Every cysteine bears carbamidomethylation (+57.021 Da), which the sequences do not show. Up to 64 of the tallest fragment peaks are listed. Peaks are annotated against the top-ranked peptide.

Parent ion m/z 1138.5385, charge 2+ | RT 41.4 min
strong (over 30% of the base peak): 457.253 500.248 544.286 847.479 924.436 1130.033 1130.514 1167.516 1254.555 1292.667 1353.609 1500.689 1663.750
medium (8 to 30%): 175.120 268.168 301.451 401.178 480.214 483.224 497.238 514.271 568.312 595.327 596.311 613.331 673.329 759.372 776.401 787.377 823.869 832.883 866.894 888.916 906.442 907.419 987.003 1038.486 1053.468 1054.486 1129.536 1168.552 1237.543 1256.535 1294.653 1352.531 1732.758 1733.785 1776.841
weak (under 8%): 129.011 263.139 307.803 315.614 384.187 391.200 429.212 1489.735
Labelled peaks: y(1)+ (175.120), internal TNNA (401.178), b(4)+ (429.212), y(4)+ (457.253), b(5)-NH3+ (483.224), internal YFVS (497.238), b(5)+ (500.248), y(5)+ (544.286), b(6)-H2O+ (595.327), b(6)-NH3+ (596.311), b(6)+ (613.331), y(6)+ (673.329), b(7)-NH3+ (759.372), b(7)+ (776.401), y(7)+ (787.377), y(14)-NH3++ (823.869), b(15)++ (866.894), y(15)++ (888.916), b(8)-NH3+ (906.442), y(8)-NH3+ (907.419), y(8)+ (924.436), y(18)++ (1038.486), y(9)+ (1053.468), precursor-H2O++ (1129.536), precursor-NH3++ (1130.033), y(10)+ (1167.516), y(11)-NH3+ (1237.543), y(11)+ (1254.555), y(12)+ (1353.609), b(13)+ (1489.735), y(13)+ (1500.689), y(14)+ (1663.750), y(15)+ (1776.841)
Best hit: VTNNALYFVSNEHNESPGQR
Confidence: 0.99
PTMs: none
Chemical formula: C97H146N30O34
Calculated monoisotopic mass: 2275.0618 Da
Precursor error: +0.3 ppm
Matched intensity: 69%
Bonds covered: 15 of 19
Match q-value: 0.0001
Source protein: Acta1 protein (dpp4, B5DDZ4)
Protein positions: 391-410
Precursor neutral mass: 2275.062 Da
Order not fixed by the main ion series: V1-T2, P17-Q19

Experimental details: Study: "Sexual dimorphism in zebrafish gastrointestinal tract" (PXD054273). Species: Danio rerio. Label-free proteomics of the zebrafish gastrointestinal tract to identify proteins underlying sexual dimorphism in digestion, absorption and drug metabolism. The sample: material: gastrointestinal tract. Cleavage enzyme: trypsin. Note that the data were acquired on Q Exactive HF with HCD fragmentation.